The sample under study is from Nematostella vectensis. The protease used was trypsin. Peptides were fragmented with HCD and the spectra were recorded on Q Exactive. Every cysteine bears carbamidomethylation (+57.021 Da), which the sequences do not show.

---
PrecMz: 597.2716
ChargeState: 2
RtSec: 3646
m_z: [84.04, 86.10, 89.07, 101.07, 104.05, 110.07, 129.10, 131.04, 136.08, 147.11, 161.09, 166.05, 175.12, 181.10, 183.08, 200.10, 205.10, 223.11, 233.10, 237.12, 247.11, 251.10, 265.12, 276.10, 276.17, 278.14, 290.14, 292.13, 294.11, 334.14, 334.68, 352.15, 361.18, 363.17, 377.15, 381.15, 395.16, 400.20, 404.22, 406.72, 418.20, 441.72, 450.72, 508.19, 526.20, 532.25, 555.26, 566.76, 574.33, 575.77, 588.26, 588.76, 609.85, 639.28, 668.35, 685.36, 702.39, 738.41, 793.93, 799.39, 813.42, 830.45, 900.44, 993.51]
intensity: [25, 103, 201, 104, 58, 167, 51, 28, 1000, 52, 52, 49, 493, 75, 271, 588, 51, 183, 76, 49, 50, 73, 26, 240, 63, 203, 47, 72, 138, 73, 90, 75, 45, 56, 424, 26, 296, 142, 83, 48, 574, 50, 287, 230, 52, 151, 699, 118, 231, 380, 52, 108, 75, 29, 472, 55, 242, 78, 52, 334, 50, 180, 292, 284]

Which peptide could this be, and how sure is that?
(+43.01)-SYTMLHGADR
ID confidence: fairly high, 90%

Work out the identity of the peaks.
mz,ion
136.08,Imm-Y
555.26,y(5)
418.20,y(4)
175.12,y(1)
668.35,y(6)
377.15,b(3)-H2O
799.39,y(7)
395.16,b(3)
900.44,y(8)
450.72,y(8)++
276.10,b(2)-H2O
508.19,b(4)-H2O
278.14,y(5)++
110.07,Imm-H
532.25,y(9)++
400.20,y(7)++
294.11,b(2)
588.76,precursor-NH3++
86.10,Imm-L/I
334.68,y(6)++
233.10,internal TM
104.05,Imm-M
526.20,b(4)
205.10,internal TM-CO
247.11,internal YT-H2O
441.72,y(8)-H2O++
237.12,internal YT-CO
290.14,y(2)
361.18,y(3)
639.28,b(5)
131.04,b(1)
381.15,internal HGAD
265.12,internal YT

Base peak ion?
m/z 136.08: Imm-Y, the immonium ion of tyrosine.

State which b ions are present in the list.
b1, b2, b3, b4 and b5.